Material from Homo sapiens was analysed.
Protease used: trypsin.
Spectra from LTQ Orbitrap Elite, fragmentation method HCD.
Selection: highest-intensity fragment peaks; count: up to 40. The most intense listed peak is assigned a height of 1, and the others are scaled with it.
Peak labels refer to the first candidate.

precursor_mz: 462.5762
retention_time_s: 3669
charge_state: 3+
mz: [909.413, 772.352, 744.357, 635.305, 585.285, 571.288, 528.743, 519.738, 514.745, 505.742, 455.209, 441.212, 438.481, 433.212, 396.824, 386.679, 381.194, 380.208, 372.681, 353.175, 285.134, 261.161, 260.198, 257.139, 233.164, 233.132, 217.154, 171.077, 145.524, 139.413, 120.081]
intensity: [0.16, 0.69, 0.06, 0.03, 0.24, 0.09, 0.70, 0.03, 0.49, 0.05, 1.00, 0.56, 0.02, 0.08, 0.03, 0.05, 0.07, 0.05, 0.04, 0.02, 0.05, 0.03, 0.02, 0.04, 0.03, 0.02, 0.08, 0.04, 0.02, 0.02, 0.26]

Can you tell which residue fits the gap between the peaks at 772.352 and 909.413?
Peak-to-peak difference 137.061; matches histidine (H), residue mass 137.059.

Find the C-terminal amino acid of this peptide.
Valine, written V.

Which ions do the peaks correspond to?
immonium F 120.081 | y2 217.154 | int. FL-CO 233.164 | int. HF-CO 257.139 | int. FL 261.161 | int. HF 285.134 | b5++ 386.679 | b6++ 455.209 | b7-H2O++ 519.738 | b7++ 528.743 | b8++ 585.285 | a5 744.357 | b5 772.352 | b6 909.413

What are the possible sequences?
  YREWHHFLVV - secure

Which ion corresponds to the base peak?
The peak at m/z 455.209 comes from b6++, that is, the first 6 residues (YREWHH), charge 2+.

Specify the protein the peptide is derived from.
Phosphatidylethanolamine-binding protein 1 (PEBP1, P30086), residues 81 to 90.